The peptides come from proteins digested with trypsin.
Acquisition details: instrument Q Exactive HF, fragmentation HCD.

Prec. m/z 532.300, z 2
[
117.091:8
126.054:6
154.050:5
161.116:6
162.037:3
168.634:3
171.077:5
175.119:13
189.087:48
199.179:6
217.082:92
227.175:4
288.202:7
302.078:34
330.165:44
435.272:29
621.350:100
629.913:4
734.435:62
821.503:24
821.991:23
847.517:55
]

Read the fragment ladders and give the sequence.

With m/z 532.300 and charge 2+, the precursor has a neutral mass of 1062.585 Da.

Series: y; read from: C-terminus; start: water plus a proton (19.018):
y1 175.119: +156.101 = R
y2 288.202: +113.083 = L/I
y3 435.272: +147.070 = F
y4 621.350: +186.078 = W
y5 734.435: +113.085 = L/I
y6 847.517: +113.082 = L/I
Remaining mass between the last y ion and MH+: 216.08 = tentatively D + T, or E + S, order unknown

The b series goes from the N-terminus, and its starting value is a proton (1.007):
b2 217.082: +216.075 = tentatively D + T, or E + S, order unknown
b3 330.165: +113.083 = L/I

Combined: (216.075 Da)LLWFLR. These steps give only the mass of each gap. Each L may be isoleucine.

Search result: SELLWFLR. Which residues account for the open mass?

The gap of 216.075 is SE, calculated 216.075.
Peptide mass: 1062.586 Da (calculated).

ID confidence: 0.99
Annotated peaks:
175.119: y1
288.202: y2
435.272: y3
621.350: y4
734.435: y5
847.517: y6
217.082: b2
330.165: b3
189.087: a2
199.179: int. LL-28
227.175: int. LL